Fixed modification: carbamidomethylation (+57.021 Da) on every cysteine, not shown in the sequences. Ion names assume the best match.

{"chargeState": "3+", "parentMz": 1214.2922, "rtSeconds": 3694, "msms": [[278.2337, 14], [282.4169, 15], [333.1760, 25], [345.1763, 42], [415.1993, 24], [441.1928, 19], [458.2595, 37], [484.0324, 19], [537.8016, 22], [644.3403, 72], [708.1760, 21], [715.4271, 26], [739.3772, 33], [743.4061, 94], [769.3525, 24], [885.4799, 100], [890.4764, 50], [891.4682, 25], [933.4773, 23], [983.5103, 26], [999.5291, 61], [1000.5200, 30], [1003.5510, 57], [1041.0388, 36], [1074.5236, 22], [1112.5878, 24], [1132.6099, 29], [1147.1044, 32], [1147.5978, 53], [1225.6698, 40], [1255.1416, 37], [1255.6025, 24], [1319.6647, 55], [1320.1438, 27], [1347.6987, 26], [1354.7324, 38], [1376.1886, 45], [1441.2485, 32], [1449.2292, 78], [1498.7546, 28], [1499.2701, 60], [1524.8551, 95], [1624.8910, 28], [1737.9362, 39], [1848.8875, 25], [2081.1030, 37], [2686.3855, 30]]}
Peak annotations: 333.1760 y3 +ADK, 885.4799 y8, 999.5291 y9 +N, 1112.5878 y10 +L, 1225.6698 y11 +L, 1354.7324 y12 +E, 1524.8551 y14 +GL, 1737.9362 y16 +NV, 2081.1030 y20, 1041.0388 y20++, 1147.1044 y22++ +PD, 1449.2292 y27++, 1498.7546 y28++ +V, 345.1763 b3 +TKD, 458.2595 b4 +L, 644.3403 b5 +W, 743.4061 b6 +V, 890.4764 b7 +F, 1003.5510 b8 +I, 1132.6099 b9 +E, 1347.6987 b11 +TN, 415.1993 int(DLW), 1147.5978 y22++ isotope
Best hit: TKDLWVFIETNPDGSAQNVGLELLNPGRELADK as its M+1 isotope (very low, 20%); else TKDLWVFIETN[Deamidated]PDGSAQNVGLELLNPGRELADK (very low, 15%); else TKDLWVFIETNPDGSAQ[Deamidated]NVGLELLNPGRELADK (very low, 10%); else other (low, 55%)

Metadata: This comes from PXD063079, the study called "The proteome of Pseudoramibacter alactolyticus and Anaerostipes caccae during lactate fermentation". Organisms in this study: Anaerostipes caccae and Pseudoramibacter alactolyticus. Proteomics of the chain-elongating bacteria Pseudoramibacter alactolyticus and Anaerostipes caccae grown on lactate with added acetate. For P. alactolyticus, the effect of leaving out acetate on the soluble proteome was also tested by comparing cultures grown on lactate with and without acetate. Sample conditions: material: cells; time: mid-exponential phase. Digestion of the proteins employed trypsin. Setup: Q Exactive, HCD.